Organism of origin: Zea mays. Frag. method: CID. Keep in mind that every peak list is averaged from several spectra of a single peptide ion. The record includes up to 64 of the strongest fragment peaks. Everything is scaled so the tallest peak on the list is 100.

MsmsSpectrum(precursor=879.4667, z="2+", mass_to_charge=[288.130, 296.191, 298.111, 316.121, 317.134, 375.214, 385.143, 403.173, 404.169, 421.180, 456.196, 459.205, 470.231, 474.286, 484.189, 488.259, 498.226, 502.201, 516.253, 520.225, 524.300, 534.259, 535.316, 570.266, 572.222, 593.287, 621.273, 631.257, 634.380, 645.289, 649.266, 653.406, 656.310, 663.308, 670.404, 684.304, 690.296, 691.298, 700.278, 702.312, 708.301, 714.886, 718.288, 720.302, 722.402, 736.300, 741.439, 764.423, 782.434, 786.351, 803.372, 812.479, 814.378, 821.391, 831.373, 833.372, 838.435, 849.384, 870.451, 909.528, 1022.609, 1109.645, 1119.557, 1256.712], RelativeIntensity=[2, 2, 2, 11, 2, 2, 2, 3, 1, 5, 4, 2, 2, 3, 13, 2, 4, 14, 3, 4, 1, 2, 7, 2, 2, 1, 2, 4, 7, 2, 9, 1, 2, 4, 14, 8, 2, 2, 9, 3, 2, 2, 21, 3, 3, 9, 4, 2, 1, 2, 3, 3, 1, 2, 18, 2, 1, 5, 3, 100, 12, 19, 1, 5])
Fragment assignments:
375.214	y3
474.286	y4
670.404	y6
741.439	y7
812.479	y8
909.528	y9
1022.609	y10
1109.645	y11
1256.712	y12
316.121	b2
502.201	b3
649.266	b4
736.300	b5
849.384	b6
298.111	b2-H2O
484.189	b3-H2O
631.257	b4-H2O
718.288	b5-H2O
831.373	b6-H2O
288.130	a2
621.273	a4
708.301	a5
821.391	a6
870.451	prec-H2O 2+
296.191	PVV internal
403.173	WFS-H2O internal
421.180	WFS internal
520.225	WWF internal
524.300	PVVVE internal
534.259	WFSI internal
535.316	PAAPVV internal
Possible sequences:
1. EWWFSIPAAPVVVEK (0.99)
Molecular formula: C87H124N18O21; Share of listed intensity explained: 77%; Stretches of unproven order: E1-W2, P10-V11, V13-K15